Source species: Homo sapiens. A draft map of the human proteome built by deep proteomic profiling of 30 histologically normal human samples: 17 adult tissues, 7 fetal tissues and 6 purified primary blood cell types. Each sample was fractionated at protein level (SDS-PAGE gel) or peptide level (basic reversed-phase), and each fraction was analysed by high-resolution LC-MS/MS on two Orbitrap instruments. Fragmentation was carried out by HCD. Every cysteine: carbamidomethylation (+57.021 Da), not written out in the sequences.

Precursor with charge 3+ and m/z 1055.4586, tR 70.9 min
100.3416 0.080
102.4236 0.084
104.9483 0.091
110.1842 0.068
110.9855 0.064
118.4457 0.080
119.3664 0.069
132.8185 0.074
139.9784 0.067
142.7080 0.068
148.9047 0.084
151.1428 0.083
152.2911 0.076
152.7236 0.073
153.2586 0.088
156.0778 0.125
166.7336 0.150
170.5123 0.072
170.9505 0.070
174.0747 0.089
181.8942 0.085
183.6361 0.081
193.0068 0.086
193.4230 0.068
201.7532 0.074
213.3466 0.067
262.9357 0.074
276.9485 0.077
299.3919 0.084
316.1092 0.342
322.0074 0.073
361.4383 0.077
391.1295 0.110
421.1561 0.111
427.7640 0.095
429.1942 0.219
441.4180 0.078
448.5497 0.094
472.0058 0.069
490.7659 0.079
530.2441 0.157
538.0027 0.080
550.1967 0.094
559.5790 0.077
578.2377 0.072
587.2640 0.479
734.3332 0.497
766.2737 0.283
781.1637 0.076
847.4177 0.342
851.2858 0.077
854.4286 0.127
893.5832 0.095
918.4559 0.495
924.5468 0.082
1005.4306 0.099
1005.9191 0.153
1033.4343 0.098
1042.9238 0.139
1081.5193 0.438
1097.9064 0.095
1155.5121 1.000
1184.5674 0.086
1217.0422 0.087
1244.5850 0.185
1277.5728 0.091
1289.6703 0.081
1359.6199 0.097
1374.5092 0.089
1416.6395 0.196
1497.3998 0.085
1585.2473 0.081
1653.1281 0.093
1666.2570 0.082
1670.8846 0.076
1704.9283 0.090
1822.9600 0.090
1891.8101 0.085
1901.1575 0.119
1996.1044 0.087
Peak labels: 156.0778 -> y(1) +H; 316.1092 -> y(2) +C; 429.1942 -> y(3) +I; 530.2441 -> y(4) +T; 587.2640 -> y(5) +G; 734.3332 -> y(6) +F; 847.4177 -> y(7) +L; 918.4559 -> y(8) +A; 1081.5193 -> y(9) +Y; 1244.5850 -> y(10) +Y; 1359.6199 -> y(11) +D; 1005.4306 -> y(16)²⁺; 854.4286 -> b(7); 1155.5121 -> b(10) +DGE; 391.1295 -> int. CET; 421.1561 -> int. PYC; 550.1967 -> int. EPYC; 766.2737 -> int. PYCETD
Best match: NNVFHLEDGEPYCETDYYALFGTICH - 0.99
PTMs: only the fixed ones | Molecular formula: C141H194N34O46S2 | Monoisotopic mass: 3163.3328 Da | Mass error: +6.7 ppm | Backbone bonds with an ion: 13 of 25 | Protein match: PDZ and LIM domain protein 5 (PDLIM5, Q96HC4) | Position in protein: 514-539 | Species: Homo sapiens | Precursor neutral mass: 3163.354 Da | Order not fixed by the main ion series: N1-E7, D8-E10, P11-T15